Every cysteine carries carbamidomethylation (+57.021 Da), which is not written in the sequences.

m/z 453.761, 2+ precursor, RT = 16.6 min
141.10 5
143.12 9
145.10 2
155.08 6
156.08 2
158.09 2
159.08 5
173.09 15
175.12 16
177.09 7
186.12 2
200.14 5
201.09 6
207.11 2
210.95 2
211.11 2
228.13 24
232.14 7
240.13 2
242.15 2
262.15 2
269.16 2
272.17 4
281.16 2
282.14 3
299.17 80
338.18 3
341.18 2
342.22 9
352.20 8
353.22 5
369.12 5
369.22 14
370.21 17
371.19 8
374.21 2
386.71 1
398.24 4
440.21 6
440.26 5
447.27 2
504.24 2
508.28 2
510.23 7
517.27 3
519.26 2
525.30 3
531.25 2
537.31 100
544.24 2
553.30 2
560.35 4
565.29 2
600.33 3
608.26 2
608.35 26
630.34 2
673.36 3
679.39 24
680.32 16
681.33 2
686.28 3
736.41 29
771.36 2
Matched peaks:
mz,ion
143.12,a1
158.09,y1-NH3
175.12,y1
200.14,a2
211.11,b2-NH3
228.13,b2
240.13,internal-AAP
269.16,y5²⁺
272.17,y2
281.16,b3-H2O
282.14,b3-NH3
299.17,b3
342.22,a4
352.20,b4-H2O
369.22,y3
370.21,b4
440.26,y4
537.31,y5
608.35,y6
679.39,y7
736.41,y8
Peptide candidates: {"(+42.01)-KGAAPAPPR": "very high, 99%"}
Modifications: acetylation on the N-terminus; Calculated monoisotopic mass: 905.5083 Da; Observed mass: 905.507 Da; Order not shown by the fragments: none

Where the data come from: The analysed material came from Homo sapiens. Protein amino groups acetylated, ubiquitin removed by USP2 catalytic core, freed lysine amines chemically tagged; ubiquitinated peptides isolated by COFRADIC fractionation; LC-MS/MS on Q Exactive. The sample was digested using trypsin. Fragmentation used: HCD.